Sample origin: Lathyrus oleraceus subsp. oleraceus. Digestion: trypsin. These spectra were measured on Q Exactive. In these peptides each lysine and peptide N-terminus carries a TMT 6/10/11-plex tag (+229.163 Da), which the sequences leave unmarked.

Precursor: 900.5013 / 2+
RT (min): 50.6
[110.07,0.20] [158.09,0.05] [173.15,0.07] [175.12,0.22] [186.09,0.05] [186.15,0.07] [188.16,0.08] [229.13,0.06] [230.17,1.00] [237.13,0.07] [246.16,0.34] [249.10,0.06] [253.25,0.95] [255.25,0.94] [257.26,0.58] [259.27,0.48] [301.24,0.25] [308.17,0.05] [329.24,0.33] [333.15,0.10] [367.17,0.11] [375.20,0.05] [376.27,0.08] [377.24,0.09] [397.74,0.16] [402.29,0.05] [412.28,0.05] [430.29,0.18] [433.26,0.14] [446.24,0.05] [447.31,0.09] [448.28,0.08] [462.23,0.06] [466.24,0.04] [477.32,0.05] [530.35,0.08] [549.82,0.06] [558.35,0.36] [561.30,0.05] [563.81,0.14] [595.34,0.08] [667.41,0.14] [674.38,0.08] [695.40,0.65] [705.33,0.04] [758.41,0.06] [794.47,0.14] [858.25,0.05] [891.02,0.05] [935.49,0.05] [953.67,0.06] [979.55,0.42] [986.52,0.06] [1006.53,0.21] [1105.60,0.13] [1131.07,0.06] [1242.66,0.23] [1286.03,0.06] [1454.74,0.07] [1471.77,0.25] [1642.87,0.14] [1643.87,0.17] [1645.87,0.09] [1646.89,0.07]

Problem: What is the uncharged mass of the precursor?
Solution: Computed: 1798.988 Da. Method: (m/z − 1.00728) × 2.

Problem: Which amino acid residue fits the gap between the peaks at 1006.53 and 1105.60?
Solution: The gap equals 99.07 and corresponds to valine (V), which has a residue mass of 99.07.

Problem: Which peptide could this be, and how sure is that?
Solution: VTQHVANFLVSEAR
Confidence in the match: confident

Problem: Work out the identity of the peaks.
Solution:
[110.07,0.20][H immonium] [158.09,0.05][y_1-17] [173.15,0.07][?] [175.12,0.22][y_1] [186.09,0.05][int AN] [186.15,0.07][?] [188.16,0.08][?] [229.13,0.06][y_2-17] [230.17,1.00][cleaved tag] [237.13,0.07][int HV] [246.16,0.34][y_2] [249.10,0.06][?] [253.25,0.95][?] [255.25,0.94][?] [257.26,0.58][?] [259.27,0.48][?] [301.24,0.25][a_1] [308.17,0.05][int HVA] [329.24,0.33][b_1] [333.15,0.10][int ANF] [367.17,0.11][int TQH] [375.20,0.05][y_3] [376.27,0.08][?] [377.24,0.09][?] [397.74,0.16][?] [402.29,0.05][a_2] [412.28,0.05][b_2-18] [430.29,0.18][b_2] [433.26,0.14][?] [446.24,0.05][int ANFL] [447.31,0.09][?] [448.28,0.08][?] [462.23,0.06][y_4] [466.24,0.04][int TQHV] [477.32,0.05][?] [530.35,0.08][a_3] [549.82,0.06][?] [558.35,0.36][b_3] [561.30,0.05][y_5] [563.81,0.14][b_8^2] [595.34,0.08][?] [667.41,0.14][a_4] [674.38,0.08][y_6] [695.40,0.65][b_4] [705.33,0.04][?] [758.41,0.06][?] [794.47,0.14][b_5] [858.25,0.05][?] [891.02,0.05][?] [935.49,0.05][y_8] [953.67,0.06][?] [979.55,0.42][b_7] [986.52,0.06][?] [1006.53,0.21][y_9] [1105.60,0.13][y_10] [1131.07,0.06][?] [1242.66,0.23][y_11] [1286.03,0.06][?] [1454.74,0.07][y_13-17] [1471.77,0.25][y_13] [1642.87,0.14][?] [1643.87,0.17][?] [1645.87,0.09][?] [1646.89,0.07][?]